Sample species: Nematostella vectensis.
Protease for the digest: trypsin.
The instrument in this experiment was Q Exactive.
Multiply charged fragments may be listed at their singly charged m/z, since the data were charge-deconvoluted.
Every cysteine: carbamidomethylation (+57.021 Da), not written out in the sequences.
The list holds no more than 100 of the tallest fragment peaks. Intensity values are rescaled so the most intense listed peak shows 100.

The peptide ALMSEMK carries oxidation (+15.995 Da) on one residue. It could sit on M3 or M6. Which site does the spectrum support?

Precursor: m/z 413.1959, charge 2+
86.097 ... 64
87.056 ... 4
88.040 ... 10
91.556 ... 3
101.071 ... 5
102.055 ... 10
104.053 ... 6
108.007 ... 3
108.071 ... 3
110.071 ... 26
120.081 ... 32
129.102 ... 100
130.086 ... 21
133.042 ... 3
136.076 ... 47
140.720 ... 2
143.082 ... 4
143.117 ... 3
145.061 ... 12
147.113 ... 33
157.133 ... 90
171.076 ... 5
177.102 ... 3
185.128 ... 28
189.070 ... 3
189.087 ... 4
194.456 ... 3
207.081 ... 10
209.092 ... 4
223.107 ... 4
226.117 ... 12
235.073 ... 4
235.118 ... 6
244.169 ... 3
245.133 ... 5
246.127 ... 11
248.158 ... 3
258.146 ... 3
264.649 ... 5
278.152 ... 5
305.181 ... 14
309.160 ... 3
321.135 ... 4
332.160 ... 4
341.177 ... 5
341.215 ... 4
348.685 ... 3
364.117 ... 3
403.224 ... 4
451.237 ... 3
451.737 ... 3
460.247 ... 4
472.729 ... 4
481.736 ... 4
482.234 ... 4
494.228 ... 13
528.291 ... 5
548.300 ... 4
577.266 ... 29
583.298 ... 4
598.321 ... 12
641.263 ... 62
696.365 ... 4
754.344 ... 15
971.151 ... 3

It is on M3, making the peptide ALM[Oxidation]SEMK. For y2 at 278.152, b3 at 332.160 and y4 at 494.228, M3 gives a match and placement on M6 gives none.

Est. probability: 95%
Annotation: Imm-L/I (86.097) | Imm-E (102.055) | Imm-M (104.053) | y1-18 (129.102) | y1-17 (130.086) | y1 (147.113) | a2 (157.133) | b2 (185.128) | int M[Oxidation]S-28 (207.081) | int M[Oxidation]S (235.073) | y2 (278.152) | y5(2+) (321.135) | b3 (332.160) | int M[Oxidation]SE (364.117) | y4 (494.228) | y5-64 (577.266) | y5 (641.263) | y6 (754.344)